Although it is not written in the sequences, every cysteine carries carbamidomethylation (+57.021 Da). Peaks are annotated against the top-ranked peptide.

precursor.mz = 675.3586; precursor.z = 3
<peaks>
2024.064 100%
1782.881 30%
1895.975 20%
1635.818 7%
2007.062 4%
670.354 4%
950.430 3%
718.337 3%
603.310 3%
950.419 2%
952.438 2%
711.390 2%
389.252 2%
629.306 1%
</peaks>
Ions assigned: y5 (603.31) | y6 (718.34) | y8 (950.43) | y14 (1635.82) | y15 (1782.88) | y16 (1895.98) | b3 (389.25) | b12(2+) (711.39) | parent (2024.06)
Top candidate: KLFGYRPLVTMDEAVER
How sure: good, 90%
Mods: none | Calculated monoisotopic mass: 2023.0561 Da | Mass error: -1.0 ppm | Cleavages seen: 6 of 16 | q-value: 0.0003 | Protein: Sterol-4-alpha-carboxylate 3-dehydrogenase, decarboxylating (Nsdhl, Q9R1J0) | Taxon: Mus musculus | Precursor neutral mass: 2023.054 Da | Residues whose order the peaks leave open: G4-V9, T10-M11, E13-R17

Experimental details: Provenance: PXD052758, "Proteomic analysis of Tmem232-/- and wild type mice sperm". The specimen is from Mus musculus. Sample details: material: sperm from caudal epididymis; time: 8 weeks old; multiplexed genotypes: Tmem232 knockout and wild type. Protease: trypsin. Recorded on timsTOF Pro. These are deconvoluted peaks, so an ion of higher charge, the precursor included, can appear at its 1+ m/z.